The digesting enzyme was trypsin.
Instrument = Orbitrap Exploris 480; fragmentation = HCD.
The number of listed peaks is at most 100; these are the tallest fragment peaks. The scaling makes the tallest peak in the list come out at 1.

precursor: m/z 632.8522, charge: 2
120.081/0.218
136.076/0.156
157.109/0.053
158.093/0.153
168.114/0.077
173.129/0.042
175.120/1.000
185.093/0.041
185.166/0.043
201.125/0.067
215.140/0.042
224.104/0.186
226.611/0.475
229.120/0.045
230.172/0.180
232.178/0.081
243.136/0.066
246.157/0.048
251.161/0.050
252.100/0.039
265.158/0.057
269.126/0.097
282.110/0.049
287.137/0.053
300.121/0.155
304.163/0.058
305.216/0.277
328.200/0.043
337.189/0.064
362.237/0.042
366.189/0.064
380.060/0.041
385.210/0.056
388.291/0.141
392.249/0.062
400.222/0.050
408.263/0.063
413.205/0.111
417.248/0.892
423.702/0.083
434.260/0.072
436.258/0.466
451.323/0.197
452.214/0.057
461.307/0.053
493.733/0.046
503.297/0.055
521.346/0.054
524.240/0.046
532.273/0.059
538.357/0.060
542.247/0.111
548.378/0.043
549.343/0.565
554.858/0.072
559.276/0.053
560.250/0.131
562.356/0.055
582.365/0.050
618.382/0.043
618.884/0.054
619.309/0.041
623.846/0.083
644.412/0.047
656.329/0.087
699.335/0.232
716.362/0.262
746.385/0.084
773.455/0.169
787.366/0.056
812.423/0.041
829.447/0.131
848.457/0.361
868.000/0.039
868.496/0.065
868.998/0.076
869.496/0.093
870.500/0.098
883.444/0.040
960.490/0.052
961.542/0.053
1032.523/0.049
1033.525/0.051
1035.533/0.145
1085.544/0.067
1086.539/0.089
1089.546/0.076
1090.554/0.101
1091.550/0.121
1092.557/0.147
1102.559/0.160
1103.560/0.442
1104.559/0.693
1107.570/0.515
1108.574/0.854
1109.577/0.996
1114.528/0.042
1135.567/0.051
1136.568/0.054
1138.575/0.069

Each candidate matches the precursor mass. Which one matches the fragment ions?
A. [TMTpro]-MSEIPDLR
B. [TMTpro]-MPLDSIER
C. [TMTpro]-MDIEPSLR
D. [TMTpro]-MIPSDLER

The answer is D, [TMTpro]-MIPSDLER.

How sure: 0.99
Fragment annotation: 157.109 y1-H2O | 158.093 y1-NH3 | 175.120 y1 | 282.110 int(PSD-H2O) | 287.137 y2-NH3 | 300.121 int(PSD) | 304.163 y2 | 305.216 cleaved tag | 400.222 y3-NH3 | 408.263 a1 | 413.205 int(IPSD) | 417.248 y3 | 436.258 b1 | 521.346 a2 | 532.273 y4 | 542.247 int(PSDLE) | 549.343 b2 | 619.309 y5 | 623.846 precursor-H2O^2+ | 699.335 y6-NH3 | 716.362 y6 | 812.423 y7-NH3 | 829.447 y7 | 848.457 b5 | 961.542 b6